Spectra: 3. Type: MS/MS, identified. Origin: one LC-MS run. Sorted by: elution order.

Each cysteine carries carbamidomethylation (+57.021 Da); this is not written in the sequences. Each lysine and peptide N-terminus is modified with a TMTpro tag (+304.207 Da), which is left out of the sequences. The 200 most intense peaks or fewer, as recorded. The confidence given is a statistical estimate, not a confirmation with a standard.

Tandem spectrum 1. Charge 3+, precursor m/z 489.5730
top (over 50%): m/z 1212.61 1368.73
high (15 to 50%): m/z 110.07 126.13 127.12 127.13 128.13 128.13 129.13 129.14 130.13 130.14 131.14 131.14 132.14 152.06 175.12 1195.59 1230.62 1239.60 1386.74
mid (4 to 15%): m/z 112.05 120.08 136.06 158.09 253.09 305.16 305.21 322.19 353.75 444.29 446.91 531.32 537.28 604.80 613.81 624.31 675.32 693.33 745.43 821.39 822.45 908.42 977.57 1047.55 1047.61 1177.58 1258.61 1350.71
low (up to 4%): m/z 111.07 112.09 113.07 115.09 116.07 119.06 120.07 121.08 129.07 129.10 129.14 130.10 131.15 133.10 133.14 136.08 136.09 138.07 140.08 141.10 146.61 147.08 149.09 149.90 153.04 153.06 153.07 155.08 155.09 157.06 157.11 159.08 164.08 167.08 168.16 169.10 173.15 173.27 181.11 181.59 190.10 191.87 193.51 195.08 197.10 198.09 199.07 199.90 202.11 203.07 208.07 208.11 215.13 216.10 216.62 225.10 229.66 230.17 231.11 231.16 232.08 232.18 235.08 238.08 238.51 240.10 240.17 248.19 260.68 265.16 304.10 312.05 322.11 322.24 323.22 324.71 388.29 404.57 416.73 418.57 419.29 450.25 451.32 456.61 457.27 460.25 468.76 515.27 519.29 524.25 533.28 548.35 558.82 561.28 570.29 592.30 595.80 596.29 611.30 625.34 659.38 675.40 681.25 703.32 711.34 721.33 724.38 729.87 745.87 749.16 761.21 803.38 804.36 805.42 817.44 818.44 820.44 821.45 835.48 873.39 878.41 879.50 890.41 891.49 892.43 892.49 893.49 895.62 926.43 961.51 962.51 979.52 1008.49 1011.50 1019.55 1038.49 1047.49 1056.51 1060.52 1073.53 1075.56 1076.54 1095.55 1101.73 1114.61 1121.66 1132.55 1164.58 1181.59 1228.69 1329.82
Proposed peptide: RSQS(ph)SSQFR, 98%
Molecular formula: C51[13C]7H97N18[15N]2O22P | Mass error: -1.9 ppm | From protein: Serine/threonine-protein phosphatase 2A 56 kDa regulatory subunit epsilon isoform (Ppp2r5e, Q61151)
Fragment assignments:
112.09,imm R-17
120.08,imm F
121.08,imm F 13C
126.13,reporter
127.12,reporter
127.13,reporter
128.13,reporter
128.13,reporter
129.13,reporter
129.14,reporter
129.14,reporter
130.13,reporter
130.14,reporter
131.14,reporter
131.14,reporter
131.15,reporter
132.14,reporter
133.14,reporter
157.11,y1-18
158.09,y1-17
175.12,y1
231.16,b1^2+
305.16,y2-17
305.21,whole tag
322.19,y2
416.73,b5-98^2+
450.25,y3
460.25,b6-98^2+
531.32,b2-17
537.28,y4
548.35,b2
624.31,y5
659.38,b3-17
693.33,y6-98
745.43,b4-98
821.39,y7-98
908.42,y8-98
1047.55,b7-98

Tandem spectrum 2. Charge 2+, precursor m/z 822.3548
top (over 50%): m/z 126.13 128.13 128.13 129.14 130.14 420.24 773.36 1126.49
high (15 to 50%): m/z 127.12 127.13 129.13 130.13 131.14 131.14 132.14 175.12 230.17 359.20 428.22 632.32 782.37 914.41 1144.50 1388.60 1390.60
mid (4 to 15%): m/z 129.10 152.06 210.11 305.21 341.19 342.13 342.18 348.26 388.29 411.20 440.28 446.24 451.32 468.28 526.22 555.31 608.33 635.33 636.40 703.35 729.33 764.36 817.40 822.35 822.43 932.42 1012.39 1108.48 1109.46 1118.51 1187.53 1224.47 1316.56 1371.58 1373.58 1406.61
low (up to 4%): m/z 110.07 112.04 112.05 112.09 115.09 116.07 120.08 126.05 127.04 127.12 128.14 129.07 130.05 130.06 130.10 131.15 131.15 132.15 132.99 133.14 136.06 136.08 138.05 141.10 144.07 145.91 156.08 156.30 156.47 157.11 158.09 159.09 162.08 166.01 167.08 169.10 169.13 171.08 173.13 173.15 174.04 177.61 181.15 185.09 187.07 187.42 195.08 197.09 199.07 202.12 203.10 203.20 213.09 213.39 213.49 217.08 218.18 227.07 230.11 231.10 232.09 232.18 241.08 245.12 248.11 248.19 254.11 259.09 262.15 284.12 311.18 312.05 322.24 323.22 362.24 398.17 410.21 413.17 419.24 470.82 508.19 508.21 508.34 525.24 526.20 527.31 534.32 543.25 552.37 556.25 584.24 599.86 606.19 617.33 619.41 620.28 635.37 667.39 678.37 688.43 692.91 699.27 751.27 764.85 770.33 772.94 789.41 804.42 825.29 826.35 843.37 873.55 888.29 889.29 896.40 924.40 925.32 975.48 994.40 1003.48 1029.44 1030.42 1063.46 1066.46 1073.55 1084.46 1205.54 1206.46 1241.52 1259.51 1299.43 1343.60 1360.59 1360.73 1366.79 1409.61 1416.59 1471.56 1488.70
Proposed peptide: DPDANWDS(ph)PSR, 99%
Molecular formula: C60[13C]7H100N17[15N]2O27P | Mass error: +0.1 ppm | From protein: AF4/FMR2 family member 4 (Aff4, Q9ESC8)
Fragment assignments:
112.09,imm R-17
126.13,reporter
127.12,reporter
127.12,reporter
127.13,reporter
128.13,reporter
128.13,reporter
128.14,reporter
129.13,reporter
129.14,reporter
130.13,reporter
130.14,reporter
131.14,reporter
131.14,reporter
131.15,reporter
131.15,reporter
132.14,reporter
132.15,reporter
133.14,reporter
157.11,y1-18
158.09,y1-17
159.09,imm W
167.08,internal-PS-18
175.12,y1
185.09,internal-PS
187.07,internal-DA
213.09,internal-PD
245.12,y2-17
262.15,y2
284.12,internal-PDA
305.21,whole tag
341.19,y3-18
342.18,y3-17
359.20,y3
398.17,internal-PDAN
420.24,b1
428.22,y4-98
508.19,y4-18
526.20,y4
543.25,y5-98
584.24,internal-PDANW
632.32,b3
699.27,internal-PDANWD
703.35,b4
729.33,y6-98
773.36,parent-98^2+
789.41,a5
817.40,b5
822.35,parent^2+
843.37,y7-98
914.41,y8-98
975.48,a6
1003.48,b6
1012.39,y8
1029.44,y9-98
1118.51,b7
1126.49,y10-98
1187.53,b8-98
1206.46,y10-18
1224.47,y10

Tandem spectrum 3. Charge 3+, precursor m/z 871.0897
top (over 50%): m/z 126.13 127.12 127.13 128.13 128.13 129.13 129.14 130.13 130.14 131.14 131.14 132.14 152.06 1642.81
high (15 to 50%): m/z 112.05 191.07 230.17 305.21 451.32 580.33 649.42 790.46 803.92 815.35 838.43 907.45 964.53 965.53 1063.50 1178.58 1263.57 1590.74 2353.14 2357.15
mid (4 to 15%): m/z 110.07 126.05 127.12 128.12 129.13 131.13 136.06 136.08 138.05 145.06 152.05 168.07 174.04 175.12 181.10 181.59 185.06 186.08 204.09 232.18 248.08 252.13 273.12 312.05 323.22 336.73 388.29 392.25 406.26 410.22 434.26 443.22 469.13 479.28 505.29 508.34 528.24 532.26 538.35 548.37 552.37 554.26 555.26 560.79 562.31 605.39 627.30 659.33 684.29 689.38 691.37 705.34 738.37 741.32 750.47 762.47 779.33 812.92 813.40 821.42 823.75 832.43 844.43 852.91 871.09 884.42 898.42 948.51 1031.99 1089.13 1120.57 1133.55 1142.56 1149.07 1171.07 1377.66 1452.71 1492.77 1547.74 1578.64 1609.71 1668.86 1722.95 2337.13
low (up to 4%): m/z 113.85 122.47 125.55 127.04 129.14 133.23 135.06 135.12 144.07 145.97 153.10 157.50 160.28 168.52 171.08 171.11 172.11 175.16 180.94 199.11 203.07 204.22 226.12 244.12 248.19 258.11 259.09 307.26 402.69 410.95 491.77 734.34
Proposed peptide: EAWTDGRQS(ph)TESETPTK, 90%
Molecular formula: C95[13C]14H174N25[15N]4O42P | Mass error: +0.5 ppm | From protein: GRB2-associated-binding protein 1 (Gab1, Q9QYY0)
Fragment assignments:
126.13,reporter
127.12,reporter
127.12,reporter
127.13,reporter
128.12,reporter
128.13,reporter
128.13,reporter
129.13,reporter
129.13,reporter
129.14,reporter
129.14,reporter
130.13,reporter
130.14,reporter
131.13,reporter
131.14,reporter
131.14,reporter
132.14,reporter
305.21,whole tag
406.26,a1
434.26,b1
451.32,y1
505.29,b2
552.37,y2
560.79,b7^2+
649.42,y3
659.33,b9-98^2+
691.37,b3
750.47,y4
803.92,y12-98^2+
838.43,parent-98^3+
852.91,y12^2+
871.09,parent^3+
907.45,b5
1031.99,b16-98^2+
1120.57,b7
1547.74,b11-98

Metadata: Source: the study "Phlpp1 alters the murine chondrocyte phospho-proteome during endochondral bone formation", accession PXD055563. organism=Mus musculus. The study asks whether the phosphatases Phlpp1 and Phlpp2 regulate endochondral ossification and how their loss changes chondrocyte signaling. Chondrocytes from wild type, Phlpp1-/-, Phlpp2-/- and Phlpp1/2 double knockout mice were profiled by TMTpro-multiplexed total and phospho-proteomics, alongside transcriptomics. Experimental condition: material: chondrocytes; extract: phosphopeptide enriched (Fe-NTA); fraction: 02. Protein digestion was performed with trypsin. Tandem mass spectra were obtained on Orbitrap Fusion Lumos.